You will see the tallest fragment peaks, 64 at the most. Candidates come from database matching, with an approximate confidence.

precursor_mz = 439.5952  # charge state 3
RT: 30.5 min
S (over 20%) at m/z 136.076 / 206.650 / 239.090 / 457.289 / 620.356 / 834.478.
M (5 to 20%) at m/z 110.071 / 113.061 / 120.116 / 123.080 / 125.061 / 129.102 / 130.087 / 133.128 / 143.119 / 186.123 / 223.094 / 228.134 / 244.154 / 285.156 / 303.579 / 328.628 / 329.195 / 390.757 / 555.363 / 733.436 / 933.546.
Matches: {"VGINVTIYPGRK": "fairly high"}
Mods: none
Monoisotopic mass: 1315.7612 Da
Precursor mass error: +1.9 ppm
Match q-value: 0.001
Source protein: Bifunctional protein GlmU (PF0235, Q8U459)
Organism: Pyrococcus furiosus
Peaks accounted for: 129.102 [a2], 130.087 [y1-NH3], 136.076 [Y immonium], 228.134 [internal IN], 285.156 [internal GIN], 457.289 [y4], 620.356 [y5], 733.436 [y6], 834.478 [y7], 933.546 [y8]

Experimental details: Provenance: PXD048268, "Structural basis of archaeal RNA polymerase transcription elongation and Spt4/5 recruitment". Sample species: Pyrococcus furiosus. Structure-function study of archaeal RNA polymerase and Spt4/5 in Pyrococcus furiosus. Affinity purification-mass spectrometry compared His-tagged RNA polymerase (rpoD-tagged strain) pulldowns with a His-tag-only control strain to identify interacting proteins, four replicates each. Sample details: material: His-tag affinity eluate from cell lysate; genotype: His-tagged rpoD (RNA polymerase subunit D); treatment: pulldown bait: His-tagged RNA polymerase; time: 12 hours growth; medium: half-strength SME with yeast extract, peptone, pyruvate; setting: 95 °C, anaerobic. For digestion, trypsin was used. Spectrometer: Q Exactive HF.